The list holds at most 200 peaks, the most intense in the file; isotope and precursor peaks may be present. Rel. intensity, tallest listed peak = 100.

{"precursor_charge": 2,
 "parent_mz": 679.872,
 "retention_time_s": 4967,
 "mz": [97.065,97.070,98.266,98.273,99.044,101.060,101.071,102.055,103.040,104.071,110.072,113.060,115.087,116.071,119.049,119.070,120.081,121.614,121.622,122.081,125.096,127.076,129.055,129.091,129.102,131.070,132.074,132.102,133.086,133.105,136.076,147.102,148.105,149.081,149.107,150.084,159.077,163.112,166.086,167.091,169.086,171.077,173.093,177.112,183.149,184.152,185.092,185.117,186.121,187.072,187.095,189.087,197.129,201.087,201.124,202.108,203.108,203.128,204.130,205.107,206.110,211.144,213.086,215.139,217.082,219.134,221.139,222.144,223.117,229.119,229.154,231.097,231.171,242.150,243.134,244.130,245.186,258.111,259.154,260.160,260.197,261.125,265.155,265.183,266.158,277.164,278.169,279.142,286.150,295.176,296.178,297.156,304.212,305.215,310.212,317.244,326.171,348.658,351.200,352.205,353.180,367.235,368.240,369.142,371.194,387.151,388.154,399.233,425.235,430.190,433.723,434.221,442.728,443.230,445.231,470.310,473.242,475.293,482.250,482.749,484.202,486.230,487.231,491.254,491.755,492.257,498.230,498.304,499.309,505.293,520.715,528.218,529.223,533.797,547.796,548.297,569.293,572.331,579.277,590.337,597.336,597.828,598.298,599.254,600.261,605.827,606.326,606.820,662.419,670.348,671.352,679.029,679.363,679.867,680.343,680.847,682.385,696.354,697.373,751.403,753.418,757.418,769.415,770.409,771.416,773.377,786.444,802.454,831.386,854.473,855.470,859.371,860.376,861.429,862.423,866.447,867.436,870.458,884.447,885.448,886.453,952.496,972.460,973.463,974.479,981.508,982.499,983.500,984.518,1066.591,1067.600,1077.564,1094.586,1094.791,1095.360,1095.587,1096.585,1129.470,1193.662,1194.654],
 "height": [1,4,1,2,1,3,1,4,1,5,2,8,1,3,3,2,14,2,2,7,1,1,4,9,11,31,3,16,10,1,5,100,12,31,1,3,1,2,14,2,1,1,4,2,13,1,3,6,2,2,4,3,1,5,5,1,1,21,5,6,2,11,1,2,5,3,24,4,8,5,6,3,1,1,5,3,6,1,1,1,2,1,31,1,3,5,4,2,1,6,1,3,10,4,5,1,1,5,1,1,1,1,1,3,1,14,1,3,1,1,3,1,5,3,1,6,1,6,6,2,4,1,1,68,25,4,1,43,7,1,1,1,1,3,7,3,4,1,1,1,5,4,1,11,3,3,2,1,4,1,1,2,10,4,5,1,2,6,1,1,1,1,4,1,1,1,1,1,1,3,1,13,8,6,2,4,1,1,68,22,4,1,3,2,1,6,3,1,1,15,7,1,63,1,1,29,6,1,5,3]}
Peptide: RELVPSSDPIVF
Confidence: near certain, 99%
Other contenders: none
Mods: none
Elemental formula: C62H99N15O19
Calculated monoisotopic mass: 1357.7242 Da
Explained intensity: 45%
Bonds covered: 9 of 11
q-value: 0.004
Measured neutral mass: 1357.729 Da
Stretches of unproven order: R1-E2, P5-S6
Peak annotations:
m/z 491.254: b9²⁺
m/z 884.447: b8
m/z 1094.586: b10
m/z 498.304: b4
m/z 265.155: y2
m/z 1095.587: b10 13C
m/z 491.755: b9²⁺ 13C
m/z 885.448: b8 13C
m/z 1066.591: a10
m/z 166.086: y1
m/z 387.151: internal PSSD
m/z 120.081: imm. F
m/z 499.309: b4 13C
m/z 547.796: b10²⁺
m/z 1067.600: a10 13C
m/z 475.293: y4
m/z 861.429: y8
m/z 470.310: a4
m/z 981.508: b9
m/z 1096.585: b10 13C2
m/z 482.250: b9-H2O²⁺
m/z 1193.662: b11
m/z 310.212: internal LVP
m/z 597.336: b11²⁺
m/z 442.728: b8²⁺
m/z 769.415: b7
m/z 492.257: b9²⁺ 13C2
m/z 484.202: internal PSSDP
m/z 866.447: b8-H2O
m/z 679.867: precursor²⁺
m/z 886.453: b8 13C2
m/z 102.055: imm. E
m/z 266.158: y2 13C
m/z 548.297: b10²⁺ 13C
m/z 433.723: b8-H2O²⁺
m/z 443.230: b8²⁺ 13C
m/z 399.233: b3
m/z 682.385: b6
m/z 482.749: b9-H2O²⁺ 13C
m/z 167.091: y1 13C
m/z 326.171: internal DPI
m/z 388.154: internal PSSD 13C
m/z 751.403: b7-H2O
m/z 434.221: b8-H2O²⁺ 13C
m/z 371.194: internal VPSS
m/z 1077.564: b10-NH3
m/z 286.150: b2

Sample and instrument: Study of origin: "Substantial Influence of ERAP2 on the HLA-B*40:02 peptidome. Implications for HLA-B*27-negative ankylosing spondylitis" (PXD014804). Taxonomy: Homo sapiens. HLA class I peptides immunopurified from 1x10^9 cells with W6/32 antibody, eluted with 1% TFA, 5 kDa filtered; Reprosil C18-Aqua capillary column, 180 min 7-40% acetonitrile gradient, Q Exactive Plus data-dependent MS/MS. Experimental condition: strain: HMy2.C1R transfected with HLA-B*40:02; material: B lymphoblastoid cells; extract: HLA class I-bound peptides (W6/32 immunoaffinity, acid elution). Take into account that no protease digestion was applied to these peptides. Method used for fragmentation: HCD.